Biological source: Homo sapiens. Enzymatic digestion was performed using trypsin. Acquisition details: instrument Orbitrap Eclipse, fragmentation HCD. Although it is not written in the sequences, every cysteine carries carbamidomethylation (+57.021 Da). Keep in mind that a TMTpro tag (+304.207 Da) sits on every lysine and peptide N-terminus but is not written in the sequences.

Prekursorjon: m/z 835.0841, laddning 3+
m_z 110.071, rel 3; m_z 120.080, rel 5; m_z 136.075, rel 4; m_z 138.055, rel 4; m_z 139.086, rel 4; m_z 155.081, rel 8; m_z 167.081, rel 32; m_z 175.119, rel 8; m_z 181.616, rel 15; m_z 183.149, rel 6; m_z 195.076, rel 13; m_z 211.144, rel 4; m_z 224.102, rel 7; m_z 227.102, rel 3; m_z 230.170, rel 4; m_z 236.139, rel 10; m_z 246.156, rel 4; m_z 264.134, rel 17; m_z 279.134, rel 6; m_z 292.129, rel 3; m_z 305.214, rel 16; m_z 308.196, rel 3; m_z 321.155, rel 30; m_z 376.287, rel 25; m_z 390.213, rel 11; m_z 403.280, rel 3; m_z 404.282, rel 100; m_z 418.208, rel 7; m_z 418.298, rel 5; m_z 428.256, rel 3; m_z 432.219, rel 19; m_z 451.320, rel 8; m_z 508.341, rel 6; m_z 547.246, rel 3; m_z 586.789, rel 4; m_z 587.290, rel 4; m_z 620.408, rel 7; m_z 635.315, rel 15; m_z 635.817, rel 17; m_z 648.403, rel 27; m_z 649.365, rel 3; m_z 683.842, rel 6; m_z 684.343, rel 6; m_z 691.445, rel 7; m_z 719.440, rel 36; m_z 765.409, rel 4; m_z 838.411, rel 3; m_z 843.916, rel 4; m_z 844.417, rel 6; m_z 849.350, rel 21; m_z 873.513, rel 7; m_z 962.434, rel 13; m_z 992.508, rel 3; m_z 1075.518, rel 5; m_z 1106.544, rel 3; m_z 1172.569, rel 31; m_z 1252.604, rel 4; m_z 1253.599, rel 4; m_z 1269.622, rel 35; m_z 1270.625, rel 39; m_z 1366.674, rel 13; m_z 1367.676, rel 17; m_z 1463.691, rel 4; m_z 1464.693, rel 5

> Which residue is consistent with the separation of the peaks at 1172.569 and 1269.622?
The gap amounts to 97.053; the matching residue is proline (P) at residue mass 97.053.

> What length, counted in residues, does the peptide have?
The peptide has 20 residues.

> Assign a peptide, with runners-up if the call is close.
VPFAPGPS(+79.97)PPPLLGNMDQER
Chance of being right: 99%

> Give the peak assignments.
175.119 is y1+ | 432.219 is y3+ | 547.246 is y4+ | 849.350 is y7+ | 962.434 is y8+ | 1075.518 is y9+ | 1172.569 is y10+ | 586.789 is y10++ | 1269.622 is y11+ | 635.315 is y11++ | 1366.674 is y12+ | 683.842 is y12++ | 404.282 is b1+ | 648.403 is b3+ | 719.440 is b4+ | 873.513 is b6+ | 1252.604 is y11-NH3+ | 843.916 is y16-H3PO4++ | 376.287 is a1+ | 620.408 is a3+ | 691.445 is a4+ | 155.081 is internal PG | 183.149 is internal PL-CO | 211.144 is internal PL | 308.196 is internal PPL | 120.080 is immonium F | 305.214 is whole tag | 587.290 is y10++ iso1 | 635.817 is y11++ iso1 | 684.343 is y12++ iso1 | 844.417 is y16-H3PO4++ iso1 | 1253.599 is y11-NH3+ iso1 | 1270.625 is y11+ iso1 | 1367.676 is y12+ iso1

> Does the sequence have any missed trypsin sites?
It has none.

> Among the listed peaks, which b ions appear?
b1, b3, b4 and b6.

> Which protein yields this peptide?
GRB10-interacting GYF protein 1 (GIGYF1, O75420), residues 531 to 550.